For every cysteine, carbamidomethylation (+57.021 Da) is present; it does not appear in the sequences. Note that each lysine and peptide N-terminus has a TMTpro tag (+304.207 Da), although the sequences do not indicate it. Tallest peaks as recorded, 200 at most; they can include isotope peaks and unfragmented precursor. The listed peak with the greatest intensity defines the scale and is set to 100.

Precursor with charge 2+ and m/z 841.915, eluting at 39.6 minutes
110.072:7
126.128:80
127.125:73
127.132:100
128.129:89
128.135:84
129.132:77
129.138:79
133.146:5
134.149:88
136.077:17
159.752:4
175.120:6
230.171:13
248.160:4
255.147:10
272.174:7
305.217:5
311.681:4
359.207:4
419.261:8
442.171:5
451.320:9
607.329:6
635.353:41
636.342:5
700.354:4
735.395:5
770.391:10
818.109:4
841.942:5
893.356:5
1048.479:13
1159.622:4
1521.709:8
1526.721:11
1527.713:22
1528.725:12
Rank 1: NMGYYDYISPR (99%)
Modifications: only the fixed ones
Chemical formula: C70[13C]7H112N16[15N]2O22S
Intensity explained: 86%
Backbone bonds with an ion: 7 of 10
Protein match: 2-oxoglutarate dehydrogenase-like, mitochondrial (Ogdhl, E9Q7L0)
Taxon: Mus musculus
Precursor neutral mass: 1681.815 Da
Identified fragments: y1 +R 175.120 | y2 +P 272.174 | y3 +S 359.207 | y5 +YI 635.353 | b1 +N 419.261 | b3 +MG 607.329 | b4 +Y 770.391 | b6 +YD 1048.479 | y2-17 255.147 | imm(Y) 136.077 | cleaved tag 305.217 | reporter 126.128 | reporter 127.125 | reporter 127.132 | reporter 128.129 | reporter 128.135 | reporter 129.132 | reporter 129.138 | reporter 133.146 | reporter 134.149

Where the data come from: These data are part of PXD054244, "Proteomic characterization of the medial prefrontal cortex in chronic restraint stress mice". Taxonomy: Mus musculus. Experimental condition: material: medial prefrontal cortex. Proteins were proteolysed with trypsin. Analysis was carried out on Orbitrap Fusion Lumos.